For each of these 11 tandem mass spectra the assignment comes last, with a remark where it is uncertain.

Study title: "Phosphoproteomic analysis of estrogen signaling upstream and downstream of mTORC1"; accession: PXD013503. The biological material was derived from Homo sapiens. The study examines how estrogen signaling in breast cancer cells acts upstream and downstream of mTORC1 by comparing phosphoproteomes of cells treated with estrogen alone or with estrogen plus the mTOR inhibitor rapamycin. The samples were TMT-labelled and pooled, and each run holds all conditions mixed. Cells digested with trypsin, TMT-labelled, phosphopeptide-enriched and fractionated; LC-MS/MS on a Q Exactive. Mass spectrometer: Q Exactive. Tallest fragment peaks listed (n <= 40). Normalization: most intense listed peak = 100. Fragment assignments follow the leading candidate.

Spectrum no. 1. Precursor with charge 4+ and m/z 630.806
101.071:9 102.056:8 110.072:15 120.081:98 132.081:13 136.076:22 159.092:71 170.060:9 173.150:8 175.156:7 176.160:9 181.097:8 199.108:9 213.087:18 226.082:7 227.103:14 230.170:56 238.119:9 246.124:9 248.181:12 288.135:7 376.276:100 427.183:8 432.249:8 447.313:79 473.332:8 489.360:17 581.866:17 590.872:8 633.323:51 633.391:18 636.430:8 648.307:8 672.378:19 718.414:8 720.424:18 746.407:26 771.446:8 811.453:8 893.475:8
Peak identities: no ion series assigned
Proposed peptide: no reliable match
Observed mass: 2519.195 Da

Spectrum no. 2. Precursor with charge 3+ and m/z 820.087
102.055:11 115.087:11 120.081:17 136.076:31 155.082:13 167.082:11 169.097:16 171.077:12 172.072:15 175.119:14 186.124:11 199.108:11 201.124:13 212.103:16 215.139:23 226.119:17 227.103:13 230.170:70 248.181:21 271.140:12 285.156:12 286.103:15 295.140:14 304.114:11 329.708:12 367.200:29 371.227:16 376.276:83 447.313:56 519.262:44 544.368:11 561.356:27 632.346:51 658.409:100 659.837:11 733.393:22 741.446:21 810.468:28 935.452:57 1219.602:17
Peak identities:
- y(1)+ +K(tmt), 376.276
- y(2)+ +A, 447.313
- y(3)+ +N, 561.356
- y(4)+ +P, 658.409
- y(4)++, 329.708
- b(3)+ +(tmt)-SSD, 519.262
- b(4)+ +I, 632.346
- b(5)+ +T, 733.393
- b(7)+ +SD, 935.452
- b(10)+ +LGN, 1219.602
- y(5)-H3PO4+, 741.446
- y(5)-H3PO4++, 371.227
- internal GN, 172.072
- internal PN, 212.103
- internal IT, 215.139
- internal GNV, 271.140
- internal LGN, 285.156
- internal TSD-H2O, 286.103
- internal TSD, 304.114
- whole tag, 230.170
Proposed peptide: (tmt)-SSDITSDLGNVLTST(ph)PNAK(tmt)
ID confidence: 90%
Could also be: (tmt)-SSDITSDLGNVLTS(ph)TPNAK(tmt) (5%)
Modifications: a TMT 6/10/11-plex tag on the N-terminus, phosphorylation on T15 and a TMT 6/10/11-plex tag on K19; Calculated mass: 2457.2406 Da; Intensity explained: 68%; Bonds covered: 9 of 18; Observed mass: 2457.239 Da

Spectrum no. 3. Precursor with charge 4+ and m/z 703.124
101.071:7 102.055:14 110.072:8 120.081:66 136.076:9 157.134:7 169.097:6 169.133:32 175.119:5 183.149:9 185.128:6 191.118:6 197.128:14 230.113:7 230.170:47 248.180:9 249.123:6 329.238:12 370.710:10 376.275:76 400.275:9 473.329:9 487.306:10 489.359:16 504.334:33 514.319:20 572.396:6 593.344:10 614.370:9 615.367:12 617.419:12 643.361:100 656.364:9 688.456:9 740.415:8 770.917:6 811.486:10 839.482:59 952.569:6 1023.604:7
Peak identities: no ion series assigned
Proposed peptide: no reliable match
Observed mass: 2808.467 Da

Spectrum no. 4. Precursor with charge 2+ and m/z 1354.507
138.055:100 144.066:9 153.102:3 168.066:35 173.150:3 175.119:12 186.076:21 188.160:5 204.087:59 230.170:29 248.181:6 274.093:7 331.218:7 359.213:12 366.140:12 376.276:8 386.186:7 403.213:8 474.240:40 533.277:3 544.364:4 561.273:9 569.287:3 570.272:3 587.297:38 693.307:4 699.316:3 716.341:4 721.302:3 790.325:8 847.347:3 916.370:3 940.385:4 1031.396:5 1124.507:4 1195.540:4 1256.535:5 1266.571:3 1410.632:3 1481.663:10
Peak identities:
- y(1)+ +R, 175.119
- y(3)+ +PM, 403.213
- y(5)+ +PS, 587.297
- y(6)+ +E, 716.341
- y(10)+, 1124.507
- y(11)+ +A, 1195.540
- y(12)+ +A, 1266.571
- y(14)+ +GS, 1410.632
- y(15)+ +A, 1481.663
- b(1)+ +(tmt)-E, 359.213
- b(2)+ +D, 474.240
- b(3)+ +S, 561.273
- b(4)+ +C(cam), 721.302
- y(3)-NH3+, 386.186
- y(5)-H2O+, 569.287
- y(5)-NH3+, 570.272
- y(6)-NH3+, 699.316
- b(5)-H3PO4+, 790.325
- b(6)-H3PO4+, 847.347
- a(1)+, 331.218
- a(3)+, 533.277
- a(4)+, 693.307
- whole tag, 230.170
Proposed peptide: (tmt)-EDSC(cam)S(ph)GS(ph)DAGSAAGSTYEPSPMR
ID confidence: 98%
Modifications: a TMT 6/10/11-plex tag on the N-terminus, carbamidomethylation on C4, phosphorylation on S5 and phosphorylation on S7; Calculated mass: 2707.0019 Da; Intensity explained: 43%; Bonds covered: 13 of 22; Observed mass: 2706.999 Da

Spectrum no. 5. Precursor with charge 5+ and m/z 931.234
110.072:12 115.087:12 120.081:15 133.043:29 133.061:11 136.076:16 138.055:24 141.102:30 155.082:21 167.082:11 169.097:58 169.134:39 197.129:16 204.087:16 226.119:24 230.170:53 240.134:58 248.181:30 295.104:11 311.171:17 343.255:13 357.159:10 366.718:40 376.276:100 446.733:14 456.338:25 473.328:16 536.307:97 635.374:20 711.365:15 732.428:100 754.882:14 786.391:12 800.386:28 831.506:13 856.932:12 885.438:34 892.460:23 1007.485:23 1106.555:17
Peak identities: no ion series assigned
Proposed peptide: no peptide assigned
Observed mass: 4651.134 Da

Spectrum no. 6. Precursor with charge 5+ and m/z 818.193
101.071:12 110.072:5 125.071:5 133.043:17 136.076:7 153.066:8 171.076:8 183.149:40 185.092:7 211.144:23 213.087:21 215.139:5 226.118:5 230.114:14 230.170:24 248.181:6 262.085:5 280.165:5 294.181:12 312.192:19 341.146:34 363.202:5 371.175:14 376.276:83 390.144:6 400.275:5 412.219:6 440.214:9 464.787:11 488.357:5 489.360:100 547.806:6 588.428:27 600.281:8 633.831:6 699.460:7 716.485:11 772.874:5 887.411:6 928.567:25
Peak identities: no ion series assigned
Proposed peptide: unknown
Observed mass: 4085.929 Da

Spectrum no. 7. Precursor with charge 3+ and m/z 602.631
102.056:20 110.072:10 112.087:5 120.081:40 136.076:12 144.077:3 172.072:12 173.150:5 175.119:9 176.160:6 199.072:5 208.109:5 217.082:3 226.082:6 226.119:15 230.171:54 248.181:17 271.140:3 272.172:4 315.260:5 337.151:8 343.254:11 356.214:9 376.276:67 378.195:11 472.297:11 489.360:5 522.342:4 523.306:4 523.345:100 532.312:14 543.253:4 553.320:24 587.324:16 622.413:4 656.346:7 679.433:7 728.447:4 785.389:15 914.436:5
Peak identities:
- y(1)+ +K(tmt), 376.276
- y(2)+ +F, 523.345
- y(3)+ +V, 622.413
- y(4)+ +G, 679.433
- b(1)+ +(tmt)-I, 343.254
- b(2)+ +E, 472.297
- b(3)+ +D, 587.324
- b(4)-H3PO4+, 656.346
- b(5)-H3PO4+, 785.389
- b(6)-H3PO4+, 914.436
- a(1)+, 315.260
- internal NG-CO, 144.077
- internal NG, 172.072
- internal NGV, 271.140
- Imm-E, 102.056
- Imm-F, 120.081
- whole tag, 230.171
Proposed peptide: (tmt)-IEDS(ph)EENGVFK(tmt) selected as M+1
ID confidence: 99%
Modifications: a TMT 6/10/11-plex tag on the N-terminus, phosphorylation on S4 and a TMT 6/10/11-plex tag on K11; Calculated mass: 1803.8698 Da; Intensity explained: 67%; Bonds covered: 7 of 10; Observed mass: 1804.871 Da (M+1 peak)

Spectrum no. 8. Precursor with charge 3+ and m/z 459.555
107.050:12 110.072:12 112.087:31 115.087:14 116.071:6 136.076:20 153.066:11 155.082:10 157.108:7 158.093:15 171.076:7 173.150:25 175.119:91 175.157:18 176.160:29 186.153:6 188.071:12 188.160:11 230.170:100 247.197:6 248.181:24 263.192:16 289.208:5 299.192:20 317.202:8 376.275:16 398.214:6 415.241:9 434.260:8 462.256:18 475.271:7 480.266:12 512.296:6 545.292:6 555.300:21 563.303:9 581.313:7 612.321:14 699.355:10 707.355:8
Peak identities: no ion series assigned
Proposed peptide: none found
Observed mass: 1375.643 Da

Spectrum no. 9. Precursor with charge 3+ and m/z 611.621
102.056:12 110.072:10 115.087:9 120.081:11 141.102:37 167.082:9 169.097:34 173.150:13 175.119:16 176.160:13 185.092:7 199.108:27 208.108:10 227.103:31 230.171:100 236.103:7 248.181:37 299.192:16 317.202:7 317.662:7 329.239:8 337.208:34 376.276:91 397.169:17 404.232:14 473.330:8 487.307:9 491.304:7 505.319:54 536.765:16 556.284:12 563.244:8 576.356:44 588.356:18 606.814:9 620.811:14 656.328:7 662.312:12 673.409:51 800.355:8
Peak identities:
- y(1)+ +K(tmt), 376.276
- y(2)+ +E, 505.319
- y(3)+ +A, 576.356
- y(4)+ +P, 673.409
- y(4)++, 337.208
- b(1)+ +(tmt)-S(ph), 397.169
- y(2)-H2O+, 487.307
- b(3)-H3PO4+, 563.244
- b(4)-H3PO4+, 662.312
- Imm-E, 102.056
- whole tag, 230.171
Proposed peptide: (tmt)-S(ph)PS(ph)VSSPEPAEK(tmt)
ID confidence: 45%
Could also be: (tmt)-S(ph)PSVSS(ph)PEPAEK(tmt) (35%); (tmt)-S(ph)PSVS(ph)SPEPAEK(tmt) (15%)
Observed mass: 1831.841 Da

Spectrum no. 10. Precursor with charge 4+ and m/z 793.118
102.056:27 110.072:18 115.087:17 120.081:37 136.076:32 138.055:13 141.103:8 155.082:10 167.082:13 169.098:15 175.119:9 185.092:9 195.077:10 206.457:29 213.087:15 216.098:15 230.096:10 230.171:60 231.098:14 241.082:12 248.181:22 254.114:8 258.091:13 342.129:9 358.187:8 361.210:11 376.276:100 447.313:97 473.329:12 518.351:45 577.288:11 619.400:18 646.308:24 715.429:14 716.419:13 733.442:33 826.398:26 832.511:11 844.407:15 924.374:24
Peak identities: no ion series assigned
Proposed peptide: no peptide assigned
Observed mass: 3168.443 Da

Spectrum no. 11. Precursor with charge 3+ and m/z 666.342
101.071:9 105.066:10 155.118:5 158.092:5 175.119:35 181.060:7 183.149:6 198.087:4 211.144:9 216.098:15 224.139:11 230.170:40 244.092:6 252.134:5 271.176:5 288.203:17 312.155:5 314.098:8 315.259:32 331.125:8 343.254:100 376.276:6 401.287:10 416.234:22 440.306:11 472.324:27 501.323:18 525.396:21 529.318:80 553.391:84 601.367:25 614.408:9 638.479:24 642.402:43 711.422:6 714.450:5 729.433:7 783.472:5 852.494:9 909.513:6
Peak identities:
- y(1)+ +R, 175.119
- y(2)+ +L, 288.203
- y(3)+ +L, 401.287
- y(4)+ +A, 472.324
- y(5)+ +E, 601.367
- y(6)+ +L, 714.450
- b(2)+ +(tmt)-EG, 416.234
- b(3)+ +L, 529.318
- b(4)+ +I, 642.402
- b(5)+ +S, 729.433
- y(1)-NH3+, 158.092
- y(2)-NH3+, 271.176
- y(7)-H3PO4+, 783.472
- b(5)-H2O+, 711.422
- a(3)+, 501.323
- a(4)+, 614.408
- internal SQ-H2O, 198.087
- internal SQ, 216.098
- internal QD, 244.092
- internal SQD, 331.125
- Imm-Q, 101.071
- whole tag, 230.170
Proposed peptide: (tmt)-EGLISQDGSS(ph)LEALLR
ID confidence: 80%
Could also be: (tmt)-EGLISQDGS(ph)SLEALLR (20%)
Observed mass: 1996.004 Da